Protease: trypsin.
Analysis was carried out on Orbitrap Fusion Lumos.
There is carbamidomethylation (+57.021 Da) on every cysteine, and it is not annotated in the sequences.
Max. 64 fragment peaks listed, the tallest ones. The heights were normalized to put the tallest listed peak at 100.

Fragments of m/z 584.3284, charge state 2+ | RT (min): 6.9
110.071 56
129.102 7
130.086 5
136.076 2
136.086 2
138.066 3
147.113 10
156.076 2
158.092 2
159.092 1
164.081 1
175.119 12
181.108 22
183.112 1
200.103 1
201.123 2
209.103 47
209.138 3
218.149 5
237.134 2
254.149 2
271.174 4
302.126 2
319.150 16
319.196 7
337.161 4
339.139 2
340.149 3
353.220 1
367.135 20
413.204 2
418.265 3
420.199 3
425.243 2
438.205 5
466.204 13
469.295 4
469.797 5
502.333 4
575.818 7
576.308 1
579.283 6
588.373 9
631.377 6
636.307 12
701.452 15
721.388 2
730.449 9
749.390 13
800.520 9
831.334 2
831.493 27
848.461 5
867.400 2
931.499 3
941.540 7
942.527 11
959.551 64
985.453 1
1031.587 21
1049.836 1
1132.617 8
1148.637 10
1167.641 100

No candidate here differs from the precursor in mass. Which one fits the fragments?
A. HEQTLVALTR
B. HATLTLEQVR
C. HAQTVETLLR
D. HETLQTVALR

The answer is C. b and y ions that find a matching peak: 1 for A, 3 for B, 9 for C and 1 for D.

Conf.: high
Fragment matches: [(1167.64, "precursor"), (959.55, "y8"), (110.07, "imm H"), (209.10, "b2"), (831.49, "y7"), (181.11, "a2"), (319.15, "b3-H2O"), (175.12, "y1"), (942.53, "y8-NH3"), (730.45, "y6"), (941.54, "y8-H2O"), (575.82, "precursor-NH3++"), (631.38, "y5"), (438.21, "b4"), (502.33, "y4"), (271.17, "y2-NH3"), (337.16, "b3"), (420.20, "b4-H2O"), (158.09, "y1-NH3"), (201.12, "int. TV"), (200.10, "int. AQ"), (183.11, "int. TV-H2O")]